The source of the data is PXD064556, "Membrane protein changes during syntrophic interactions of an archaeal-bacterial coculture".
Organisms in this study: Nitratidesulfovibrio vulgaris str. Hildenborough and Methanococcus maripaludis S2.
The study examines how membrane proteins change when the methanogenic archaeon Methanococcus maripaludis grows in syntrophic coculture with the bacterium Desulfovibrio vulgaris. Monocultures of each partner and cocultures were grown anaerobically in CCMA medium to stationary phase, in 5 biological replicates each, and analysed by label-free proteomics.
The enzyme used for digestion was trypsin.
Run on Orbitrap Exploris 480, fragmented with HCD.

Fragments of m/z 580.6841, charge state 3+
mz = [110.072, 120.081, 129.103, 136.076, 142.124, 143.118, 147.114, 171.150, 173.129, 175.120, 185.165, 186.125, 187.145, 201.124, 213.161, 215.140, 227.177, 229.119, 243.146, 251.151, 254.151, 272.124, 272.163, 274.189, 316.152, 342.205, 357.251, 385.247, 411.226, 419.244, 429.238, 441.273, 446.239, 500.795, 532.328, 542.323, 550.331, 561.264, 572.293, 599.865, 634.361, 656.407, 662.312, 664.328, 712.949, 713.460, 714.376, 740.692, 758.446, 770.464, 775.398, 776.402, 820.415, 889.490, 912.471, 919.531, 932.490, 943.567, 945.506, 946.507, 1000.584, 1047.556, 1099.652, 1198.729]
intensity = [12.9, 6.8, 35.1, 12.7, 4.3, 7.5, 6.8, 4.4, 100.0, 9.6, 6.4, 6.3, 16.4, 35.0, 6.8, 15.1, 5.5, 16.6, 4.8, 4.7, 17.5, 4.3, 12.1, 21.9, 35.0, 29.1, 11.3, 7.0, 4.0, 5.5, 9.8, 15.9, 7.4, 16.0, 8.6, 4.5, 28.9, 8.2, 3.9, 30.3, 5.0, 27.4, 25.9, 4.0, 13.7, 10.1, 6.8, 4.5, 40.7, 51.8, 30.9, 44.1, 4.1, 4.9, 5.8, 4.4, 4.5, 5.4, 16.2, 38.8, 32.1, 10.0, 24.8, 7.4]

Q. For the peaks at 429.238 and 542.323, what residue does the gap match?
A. Delta = 113.085; match: leucine or isoleucine (L/I) (residue mass 113.084).

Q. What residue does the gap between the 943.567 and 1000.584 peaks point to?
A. gap=57.017; residue=glycine (G); residue mass=57.021

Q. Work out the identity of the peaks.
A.
| m/z | ion |
|---|---|
| 147.114 | y1 +K |
| 758.446 | y7 |
| 943.567 | y9 +GK |
| 1000.584 | y10 +G |
| 500.795 | y10²⁺ |
| 1099.652 | y11 +V |
| 550.331 | y11²⁺ |
| 1198.729 | y12 +V |
| 599.865 | y12²⁺ |
| 656.407 | y13²⁺ +L |
| 712.949 | y14²⁺ +L |
| 770.464 | y15²⁺ +D |
| 201.124 | b2 +SL |
| 316.152 | b3 +D |
| 429.238 | b4 +L |
| 542.323 | b5 +L |
| 129.103 | y1-H2O |
| 411.226 | b4-H2O |
| 173.129 | a2 |
| 185.165 | internal-LV-CO |
| 186.125 | internal-GK |
| 213.161 | internal-LV |
| 227.177 | internal-LL |
| 229.119 | internal-LD |
| 243.146 | internal-GGK |
| 342.205 | internal-LDL |
| 441.273 | internal-DLLV |

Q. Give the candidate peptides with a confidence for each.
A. SLDLLVVGGKPGSKLEK, probability 99%
Another precursor seems to contribute: LTGILTDGDVR (2+, m/z 580.32): y1 175.120, b2 215.140, b3 272.163, y2 274.189, b4 385.247, y4 446.239, y5 561.264, y6 662.312, y7 775.398, y9 945.506